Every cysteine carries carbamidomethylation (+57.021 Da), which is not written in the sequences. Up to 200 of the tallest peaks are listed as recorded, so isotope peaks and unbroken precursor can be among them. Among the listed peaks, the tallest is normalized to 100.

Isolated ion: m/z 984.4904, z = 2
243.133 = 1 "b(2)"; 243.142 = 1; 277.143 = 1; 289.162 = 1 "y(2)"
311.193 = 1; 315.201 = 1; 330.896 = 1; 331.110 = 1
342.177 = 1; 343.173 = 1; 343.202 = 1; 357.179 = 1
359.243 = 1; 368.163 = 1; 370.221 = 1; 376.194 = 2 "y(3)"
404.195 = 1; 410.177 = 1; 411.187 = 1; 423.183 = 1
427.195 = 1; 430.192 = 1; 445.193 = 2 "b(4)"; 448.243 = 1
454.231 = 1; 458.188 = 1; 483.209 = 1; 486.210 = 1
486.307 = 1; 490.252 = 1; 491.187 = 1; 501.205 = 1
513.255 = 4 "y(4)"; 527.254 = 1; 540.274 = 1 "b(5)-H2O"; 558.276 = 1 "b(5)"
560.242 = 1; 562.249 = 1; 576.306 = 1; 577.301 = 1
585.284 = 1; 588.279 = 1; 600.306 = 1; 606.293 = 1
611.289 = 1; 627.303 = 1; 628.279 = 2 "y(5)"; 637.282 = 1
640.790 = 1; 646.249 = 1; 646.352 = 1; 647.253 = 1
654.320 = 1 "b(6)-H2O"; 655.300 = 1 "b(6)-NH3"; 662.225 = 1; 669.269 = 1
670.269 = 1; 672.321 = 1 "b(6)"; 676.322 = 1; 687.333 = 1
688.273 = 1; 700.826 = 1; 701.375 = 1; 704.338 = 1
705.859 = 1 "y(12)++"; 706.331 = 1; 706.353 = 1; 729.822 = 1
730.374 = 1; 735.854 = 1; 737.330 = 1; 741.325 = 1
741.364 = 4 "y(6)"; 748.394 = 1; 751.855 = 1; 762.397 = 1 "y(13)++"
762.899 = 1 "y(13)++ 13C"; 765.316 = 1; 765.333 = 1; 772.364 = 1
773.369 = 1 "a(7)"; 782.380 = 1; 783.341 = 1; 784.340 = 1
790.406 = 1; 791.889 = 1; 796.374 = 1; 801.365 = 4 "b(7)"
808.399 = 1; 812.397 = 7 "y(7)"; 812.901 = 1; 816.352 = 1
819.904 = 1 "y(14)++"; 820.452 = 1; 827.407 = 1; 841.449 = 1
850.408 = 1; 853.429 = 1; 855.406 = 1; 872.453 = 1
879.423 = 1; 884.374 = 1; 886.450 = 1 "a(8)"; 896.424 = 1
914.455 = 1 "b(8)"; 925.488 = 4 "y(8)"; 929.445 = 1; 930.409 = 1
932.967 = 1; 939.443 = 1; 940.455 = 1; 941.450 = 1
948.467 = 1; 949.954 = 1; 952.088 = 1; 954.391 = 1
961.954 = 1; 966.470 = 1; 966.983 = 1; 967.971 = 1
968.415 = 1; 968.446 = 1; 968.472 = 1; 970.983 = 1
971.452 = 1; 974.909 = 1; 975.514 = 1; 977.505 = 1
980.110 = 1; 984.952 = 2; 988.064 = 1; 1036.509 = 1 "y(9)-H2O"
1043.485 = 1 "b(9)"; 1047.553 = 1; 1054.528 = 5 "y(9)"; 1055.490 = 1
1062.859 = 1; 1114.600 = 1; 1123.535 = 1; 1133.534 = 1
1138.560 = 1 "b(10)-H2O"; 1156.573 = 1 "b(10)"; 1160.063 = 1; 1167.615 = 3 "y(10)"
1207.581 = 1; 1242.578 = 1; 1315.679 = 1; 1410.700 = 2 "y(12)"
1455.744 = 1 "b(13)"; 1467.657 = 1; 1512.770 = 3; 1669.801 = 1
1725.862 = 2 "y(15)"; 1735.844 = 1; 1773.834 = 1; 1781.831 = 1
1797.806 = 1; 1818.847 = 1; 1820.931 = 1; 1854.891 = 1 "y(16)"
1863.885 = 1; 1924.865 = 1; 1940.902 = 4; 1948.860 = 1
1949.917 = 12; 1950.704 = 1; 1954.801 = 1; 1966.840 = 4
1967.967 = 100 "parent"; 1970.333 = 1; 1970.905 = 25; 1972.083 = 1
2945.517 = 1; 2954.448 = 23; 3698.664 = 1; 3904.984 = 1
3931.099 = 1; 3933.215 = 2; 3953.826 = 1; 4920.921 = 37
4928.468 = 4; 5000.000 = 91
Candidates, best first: {"LESDINELEIALDHSNR": "fairly confident, 90%"}
Mods: none
Molecular formula: C82H134N24O32
Share of listed intensity explained: 36%
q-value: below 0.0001
Order not shown by the fragments: N16-R17

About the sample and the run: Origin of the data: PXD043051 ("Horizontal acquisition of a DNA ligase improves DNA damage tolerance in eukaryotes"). Taxonomy: Adineta vaga. Sample conditions: material: whole animal soluble protein extract. The protein sample was treated with trypsin for digestion. Spectra were acquired on timsTOF Pro.